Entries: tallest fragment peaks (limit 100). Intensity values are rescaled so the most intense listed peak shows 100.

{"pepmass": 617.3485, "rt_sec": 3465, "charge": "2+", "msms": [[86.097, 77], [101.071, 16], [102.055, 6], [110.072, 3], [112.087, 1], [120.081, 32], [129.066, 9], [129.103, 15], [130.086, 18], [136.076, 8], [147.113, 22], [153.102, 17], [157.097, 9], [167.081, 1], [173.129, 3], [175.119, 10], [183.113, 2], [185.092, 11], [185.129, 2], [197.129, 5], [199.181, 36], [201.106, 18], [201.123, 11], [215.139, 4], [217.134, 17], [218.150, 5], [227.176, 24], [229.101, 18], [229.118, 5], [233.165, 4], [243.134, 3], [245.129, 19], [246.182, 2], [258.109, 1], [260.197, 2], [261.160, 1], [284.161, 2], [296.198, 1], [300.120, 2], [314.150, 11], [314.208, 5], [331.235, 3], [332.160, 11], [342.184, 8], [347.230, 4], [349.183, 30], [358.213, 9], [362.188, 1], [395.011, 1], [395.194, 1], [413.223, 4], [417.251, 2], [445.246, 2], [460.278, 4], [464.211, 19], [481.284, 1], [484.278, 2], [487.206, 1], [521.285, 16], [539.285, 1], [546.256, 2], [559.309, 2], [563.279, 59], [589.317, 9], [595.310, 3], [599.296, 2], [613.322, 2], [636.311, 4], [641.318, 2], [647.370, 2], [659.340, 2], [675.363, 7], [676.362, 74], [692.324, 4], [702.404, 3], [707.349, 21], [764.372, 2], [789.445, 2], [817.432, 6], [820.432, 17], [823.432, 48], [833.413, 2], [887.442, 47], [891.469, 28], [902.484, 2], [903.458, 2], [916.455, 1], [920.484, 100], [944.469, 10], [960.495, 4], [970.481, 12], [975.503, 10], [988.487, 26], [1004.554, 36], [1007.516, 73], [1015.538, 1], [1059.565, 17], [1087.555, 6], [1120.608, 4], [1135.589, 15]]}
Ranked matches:
- LLSPFIVDSSR | 0.99
Elemental formula: C56H92N14O17 | Precursor error: +4.8 ppm | Cleavages seen: 9 of 10 | Precursor neutral mass: 1232.682 Da
Assigned peaks:
- y1, 175.119
- y3, 349.183
- y4, 464.211
- y5, 563.279
- y6, 676.362
- y7, 823.432
- y8, 920.484
- y9, 1007.516
- y10, 1120.608
- b2, 227.176
- b3, 314.208
- b10, 1059.565
- y3-NH3, 332.160
- y5-NH3, 546.256
- y6-NH3, 659.340
- y8-NH3, 903.458
- b3-H2O, 296.198
- a2, 199.181
- internal SP-CO, 157.097
- internal SP-H2O, 167.081
- internal LS-CO, 173.129
- internal LS-H2O, 183.113
- internal SP, 185.092
- internal LS, 201.123
- internal PF-CO, 217.134
- internal FI-CO, 233.165
- internal PF, 245.129
- internal FI, 261.160
- internal PFI, 358.213
- internal LSPF, 445.246
- immonium L/I, 86.097
- immonium R-NH3, 112.087
- immonium F, 120.081

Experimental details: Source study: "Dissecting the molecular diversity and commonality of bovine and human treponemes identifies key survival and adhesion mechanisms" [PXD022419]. Experimental condition: organism: Treponema phagedenis; material: cell pellet. Digestion: trypsin. Acquired on Q Exactive.